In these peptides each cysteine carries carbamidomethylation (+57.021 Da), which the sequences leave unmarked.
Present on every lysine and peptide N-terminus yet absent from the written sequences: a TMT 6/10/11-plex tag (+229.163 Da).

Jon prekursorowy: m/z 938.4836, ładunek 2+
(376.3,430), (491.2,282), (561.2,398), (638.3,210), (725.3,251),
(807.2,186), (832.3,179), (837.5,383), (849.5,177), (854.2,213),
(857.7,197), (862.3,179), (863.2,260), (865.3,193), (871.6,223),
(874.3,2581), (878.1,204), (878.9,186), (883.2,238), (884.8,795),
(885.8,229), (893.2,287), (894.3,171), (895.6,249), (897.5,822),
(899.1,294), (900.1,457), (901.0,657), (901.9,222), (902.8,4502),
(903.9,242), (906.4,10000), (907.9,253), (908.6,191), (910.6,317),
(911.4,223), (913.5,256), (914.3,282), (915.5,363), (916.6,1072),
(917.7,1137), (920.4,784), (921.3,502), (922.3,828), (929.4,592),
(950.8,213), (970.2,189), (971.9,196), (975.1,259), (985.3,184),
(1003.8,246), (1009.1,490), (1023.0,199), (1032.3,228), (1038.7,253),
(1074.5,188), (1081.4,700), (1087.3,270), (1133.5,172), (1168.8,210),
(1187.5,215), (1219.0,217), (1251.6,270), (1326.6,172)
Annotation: 376.3 [y1] | 561.2 [b3] | 837.5 [y5]
First choice: ESDM(ox)IM(ox)AFSINK
Posterior probability: 90%
Modifications: oxidation on M4 and oxidation on M6 | Chemical formula: C75[13C]8H136N16[15N]2O26S2 | Error: +0.1 ppm | Intensity explained: 3% | Precursor neutral mass: 1874.953 Da | Stretches of unproven order: E1-D3, M4-A7, F8-N11

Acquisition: The sample was obtained from Mus musculus. Experimental condition: strain: C57BL/6J background; material: hippocampus; time: postnatal day 20; extract: total proteome (phospho-enrichment flow-through), high-pH reversed-phase fraction; tmt mix: 5 control and 5 Ndr1/2 double knockout hippocampi; fraction: high-pH fraction 4. The enzyme used for digestion was trypsin. The spectra come from Orbitrap Eclipse, and fragmentation was by CID. Fragment m/z values are accurate only to about 0.5.